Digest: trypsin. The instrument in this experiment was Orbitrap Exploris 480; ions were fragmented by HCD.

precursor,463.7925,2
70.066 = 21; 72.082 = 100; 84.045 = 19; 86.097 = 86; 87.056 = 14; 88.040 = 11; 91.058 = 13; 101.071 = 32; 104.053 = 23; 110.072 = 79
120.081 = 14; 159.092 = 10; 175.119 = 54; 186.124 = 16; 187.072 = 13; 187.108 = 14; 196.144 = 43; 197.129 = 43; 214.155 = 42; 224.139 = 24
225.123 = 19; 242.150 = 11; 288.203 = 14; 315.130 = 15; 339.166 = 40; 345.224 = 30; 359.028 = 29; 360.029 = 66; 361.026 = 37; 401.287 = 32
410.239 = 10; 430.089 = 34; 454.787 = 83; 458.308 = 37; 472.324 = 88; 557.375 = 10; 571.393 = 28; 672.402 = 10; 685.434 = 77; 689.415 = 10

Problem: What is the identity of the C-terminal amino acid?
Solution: Arginine (R)

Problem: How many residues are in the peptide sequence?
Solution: It has 8 residues.

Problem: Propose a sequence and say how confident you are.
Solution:
* QLNVALLR | 99%

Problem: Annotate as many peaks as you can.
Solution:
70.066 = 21 [?]; 72.082 = 100 [imm. V]; 84.045 = 19 [imm. Q-NH3]; 86.097 = 86 [imm. L/I]; 87.056 = 14 [imm. N]; 88.040 = 11 [?]; 91.058 = 13 [?]; 101.071 = 32 [a1]; 104.053 = 23 [?]; 110.072 = 79 [?]
120.081 = 14 [?]; 159.092 = 10 [?]; 175.119 = 54 [y1]; 186.124 = 16 [?]; 187.072 = 13 [?]; 187.108 = 14 [?]; 196.144 = 43 [?]; 197.129 = 43 [?]; 214.155 = 42 [a2]; 224.139 = 24 [b2-H2O]
225.123 = 19 [b2-NH3]; 242.150 = 11 [b2]; 288.203 = 14 [y2]; 315.130 = 15 [?]; 339.166 = 40 [b3-NH3]; 345.224 = 30 [?]; 359.028 = 29 [?]; 360.029 = 66 [?]; 361.026 = 37 [?]; 401.287 = 32 [y3]
410.239 = 10 [?]; 430.089 = 34 [?]; 454.787 = 83 [precursor-H2O²⁺]; 458.308 = 37 [?]; 472.324 = 88 [y4]; 557.375 = 10 [?]; 571.393 = 28 [y5]; 672.402 = 10 [?]; 685.434 = 77 [y6]; 689.415 = 10 [?]

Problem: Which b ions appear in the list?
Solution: b2.